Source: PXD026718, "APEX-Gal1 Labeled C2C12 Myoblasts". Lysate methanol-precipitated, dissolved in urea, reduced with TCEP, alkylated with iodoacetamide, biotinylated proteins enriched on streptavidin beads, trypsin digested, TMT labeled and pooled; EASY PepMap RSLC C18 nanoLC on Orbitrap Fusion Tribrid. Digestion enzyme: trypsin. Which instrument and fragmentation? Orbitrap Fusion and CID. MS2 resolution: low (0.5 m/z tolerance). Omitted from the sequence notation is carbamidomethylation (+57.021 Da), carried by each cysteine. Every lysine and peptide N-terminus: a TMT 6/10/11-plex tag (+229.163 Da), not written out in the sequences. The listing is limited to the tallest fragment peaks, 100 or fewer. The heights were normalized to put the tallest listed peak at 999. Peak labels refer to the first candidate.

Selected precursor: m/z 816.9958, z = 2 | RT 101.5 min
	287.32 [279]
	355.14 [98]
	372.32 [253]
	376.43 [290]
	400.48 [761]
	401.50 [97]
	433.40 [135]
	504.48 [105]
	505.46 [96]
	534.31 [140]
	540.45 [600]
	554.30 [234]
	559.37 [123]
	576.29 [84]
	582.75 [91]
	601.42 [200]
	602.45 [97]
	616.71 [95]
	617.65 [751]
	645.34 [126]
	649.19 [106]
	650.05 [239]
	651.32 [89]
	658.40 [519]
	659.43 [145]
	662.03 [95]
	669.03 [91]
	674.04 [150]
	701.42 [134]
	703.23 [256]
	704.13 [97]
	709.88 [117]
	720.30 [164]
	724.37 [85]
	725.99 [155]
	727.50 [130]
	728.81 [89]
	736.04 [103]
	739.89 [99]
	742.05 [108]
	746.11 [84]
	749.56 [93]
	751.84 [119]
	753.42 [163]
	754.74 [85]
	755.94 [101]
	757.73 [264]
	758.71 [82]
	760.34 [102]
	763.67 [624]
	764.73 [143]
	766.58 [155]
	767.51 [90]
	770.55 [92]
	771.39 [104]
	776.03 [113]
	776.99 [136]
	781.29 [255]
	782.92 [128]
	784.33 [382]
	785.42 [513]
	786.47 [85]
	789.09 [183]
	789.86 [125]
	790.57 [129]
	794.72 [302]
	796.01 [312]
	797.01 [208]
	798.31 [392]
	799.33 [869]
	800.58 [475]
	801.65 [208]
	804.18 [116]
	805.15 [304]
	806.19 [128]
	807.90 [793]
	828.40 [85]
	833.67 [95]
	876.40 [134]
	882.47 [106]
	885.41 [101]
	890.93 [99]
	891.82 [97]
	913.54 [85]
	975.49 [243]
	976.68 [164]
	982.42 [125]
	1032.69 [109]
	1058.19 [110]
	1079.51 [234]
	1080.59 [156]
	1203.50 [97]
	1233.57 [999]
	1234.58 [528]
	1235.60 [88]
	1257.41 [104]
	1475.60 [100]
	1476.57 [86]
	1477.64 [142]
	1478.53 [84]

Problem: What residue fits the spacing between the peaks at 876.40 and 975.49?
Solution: Observed difference: 99.09. Matching residue: valine (V). Residue mass: 99.07.

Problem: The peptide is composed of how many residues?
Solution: It contains 14 residues.

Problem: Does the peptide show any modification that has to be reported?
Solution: No.

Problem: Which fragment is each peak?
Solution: 287.32 [b1]; 372.32 [a2]; 376.43 [y1]; 400.48 [b2]; 401.50 [b2 M+1]; 433.40 [y2]; 504.48 [y3]; 540.45 [y10²⁺]; 554.30 [b4]; 601.42 [y4]; 602.45 [y4 M+1]; 617.65 [y12²⁺]; 651.32 [b5]; 658.40 [y5]; 659.43 [y5 M+1]; 674.04 [y13²⁺]; 807.90 [p-H2O²⁺]; 828.40 [y7]; 876.40 [b8]; 885.41 [y8]; 975.49 [b9]; 976.68 [b9 M+1]; 982.42 [y9]; 1032.69 [b10]; 1079.51 [y10]; 1080.59 [y10 M+1]; 1233.57 [y12]; 1234.58 [y12 M+1]

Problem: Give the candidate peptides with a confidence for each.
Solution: GLPGPPGAVGPAGK, probability 0.99

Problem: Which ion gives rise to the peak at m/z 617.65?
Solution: The peak at m/z 617.65 comes from y12²⁺, that is, the last 12 residues (PGPPGAVGPAGK), charge 2+.

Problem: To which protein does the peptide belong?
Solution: Collagen alpha-1(I) chain (Col1a1, P11087), residues 588 to 601.